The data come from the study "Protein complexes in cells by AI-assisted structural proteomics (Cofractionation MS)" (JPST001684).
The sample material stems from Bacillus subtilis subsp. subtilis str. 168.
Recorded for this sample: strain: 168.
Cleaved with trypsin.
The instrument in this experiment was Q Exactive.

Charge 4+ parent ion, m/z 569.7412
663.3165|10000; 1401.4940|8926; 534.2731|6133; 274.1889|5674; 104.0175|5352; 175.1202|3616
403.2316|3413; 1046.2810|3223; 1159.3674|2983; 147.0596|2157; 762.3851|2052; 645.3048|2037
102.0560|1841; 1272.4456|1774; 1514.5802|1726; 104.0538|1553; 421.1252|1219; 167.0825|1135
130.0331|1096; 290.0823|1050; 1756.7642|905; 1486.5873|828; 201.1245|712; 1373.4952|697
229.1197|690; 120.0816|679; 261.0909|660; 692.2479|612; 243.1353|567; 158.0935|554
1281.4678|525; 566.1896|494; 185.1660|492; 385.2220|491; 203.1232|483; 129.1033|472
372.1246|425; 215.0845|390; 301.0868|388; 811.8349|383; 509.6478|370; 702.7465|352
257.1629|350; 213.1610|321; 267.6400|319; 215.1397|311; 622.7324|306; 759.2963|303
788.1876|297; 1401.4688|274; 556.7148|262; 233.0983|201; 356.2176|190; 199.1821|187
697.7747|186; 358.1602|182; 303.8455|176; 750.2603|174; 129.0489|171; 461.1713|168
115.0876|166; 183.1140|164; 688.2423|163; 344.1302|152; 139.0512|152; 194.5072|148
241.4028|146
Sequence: C[Propionamide]DMVDDEELLELVEMEVR with a calcium ion in place of two protons (+37.947 Da) (unlocalised)
Estimated probability: 0.40
Next best: n/a
Precursor neutral mass: 2274.936 Da
Annotation:
102.0560,imm E
104.0538,imm M
147.0596,a1+
158.0935,y1-NH3+
175.1202,y1+
185.1660,int. LV-CO
201.1245,int. VE-CO
213.1610,int. LV
215.1397,int. EL-CO
229.1197,int. VE
233.0983,int. EM-CO
243.1353,int. EL
257.1629,y2-NH3+
261.0909,int. EM
267.6400,y4++
274.1889,y2+
290.0823,b2+
356.2176,int. ELL
385.2220,y3-H2O+
403.2316,y3+
421.1252,b3+
534.2731,y4+
645.3048,y5-H2O+
663.3165,y5+
762.3851,y6+
788.1876,b6+
1046.2810,b8+
1159.3674,b9+
1272.4456,b10+
1373.4952,a11+
1401.4940,b11+
1486.5873,a12+
1514.5802,b12+
1756.7642,y14+